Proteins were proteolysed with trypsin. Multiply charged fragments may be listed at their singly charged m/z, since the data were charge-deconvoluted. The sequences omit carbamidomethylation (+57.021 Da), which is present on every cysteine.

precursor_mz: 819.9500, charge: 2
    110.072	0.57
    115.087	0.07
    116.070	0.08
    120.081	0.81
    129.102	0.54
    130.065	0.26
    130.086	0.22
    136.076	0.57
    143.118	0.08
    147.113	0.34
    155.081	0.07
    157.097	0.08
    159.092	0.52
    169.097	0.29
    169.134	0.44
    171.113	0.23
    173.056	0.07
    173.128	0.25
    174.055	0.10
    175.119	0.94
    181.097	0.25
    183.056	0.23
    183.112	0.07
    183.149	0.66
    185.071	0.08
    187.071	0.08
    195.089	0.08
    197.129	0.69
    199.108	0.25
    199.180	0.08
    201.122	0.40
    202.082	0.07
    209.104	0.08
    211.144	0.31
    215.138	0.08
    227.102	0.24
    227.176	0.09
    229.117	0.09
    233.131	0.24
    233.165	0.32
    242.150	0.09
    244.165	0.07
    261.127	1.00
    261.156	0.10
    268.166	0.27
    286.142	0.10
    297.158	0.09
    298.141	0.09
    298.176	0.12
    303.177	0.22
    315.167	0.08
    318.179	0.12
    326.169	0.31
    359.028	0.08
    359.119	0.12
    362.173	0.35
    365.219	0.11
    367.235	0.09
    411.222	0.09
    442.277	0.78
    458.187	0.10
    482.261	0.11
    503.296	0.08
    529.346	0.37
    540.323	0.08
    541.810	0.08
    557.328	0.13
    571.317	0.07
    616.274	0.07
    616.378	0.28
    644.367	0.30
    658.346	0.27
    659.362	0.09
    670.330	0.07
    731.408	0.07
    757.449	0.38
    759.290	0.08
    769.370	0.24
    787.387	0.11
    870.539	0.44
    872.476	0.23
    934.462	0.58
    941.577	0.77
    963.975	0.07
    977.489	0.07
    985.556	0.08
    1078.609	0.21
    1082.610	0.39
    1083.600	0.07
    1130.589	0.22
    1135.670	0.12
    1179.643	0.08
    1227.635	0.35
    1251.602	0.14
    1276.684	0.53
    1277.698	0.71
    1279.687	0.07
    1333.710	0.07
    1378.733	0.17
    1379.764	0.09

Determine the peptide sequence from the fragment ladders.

The precursor sits at m/z 819.9500 with charge 2+, so the neutral mass is 1637.885 Da.

Start at 19.018 (water plus a proton) and follow the y series from the C-terminus:
y1 175.119: +156.101 = R
y2 303.177: +128.058 = Q
y4 529.346: +226.169 = possibly L/I + L/I
y5 644.367: +115.021 = D
y6 757.449: +113.082 = L/I
y7 870.539: +113.090 = L/I
y8 941.577: +71.038 = A
y10 1135.670: +194.093 = perhaps G + H, or P + P (order unknown)
From the final y ion to the full peptide (MH+): 503.22 = a stretch of undetermined residues

The b ladder begins at 1.007 (a proton) and is read from the N-terminus:
b2 261.156: +260.149 = perhaps F + L/I (order unknown)
b3 318.179: +57.023 = G
b 769.370: +451.191 = a stretch of undetermined residues

b 318.179 plus y 1135.670 differs from the neutral mass plus two protons by 186.05 = perhaps A + D, or E + G (order unknown)

These singly charged ions give only part of the sequence: [260.149 Da]G[186.05 Da][194.093 Da]ALLD[226.169 Da]QR. Leu and Ile weigh the same, so both are written L.

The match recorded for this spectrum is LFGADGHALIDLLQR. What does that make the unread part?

- LF: calculated 260.152, observed 260.149
- AD: calculated 186.064, observed 186.05
- GH: calculated 194.080, observed 194.093
- LL: calculated 226.168, observed 226.169
Calculated mass 1637.889 Da; observed 1637.885 Da.

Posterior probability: 99%
Peak labels: y1 at 175.119 | imm F at 120.081 | y8 at 941.577 | imm H at 110.072 | y7 at 870.539 | y6 at 757.449 | y4 at 529.346 | a2 at 233.165 | y5 at 644.367 | b8 at 769.370 | y2 at 303.177 | y13 at 1378.733 | y10 at 1135.670 | b3 at 318.179 | b2 at 261.156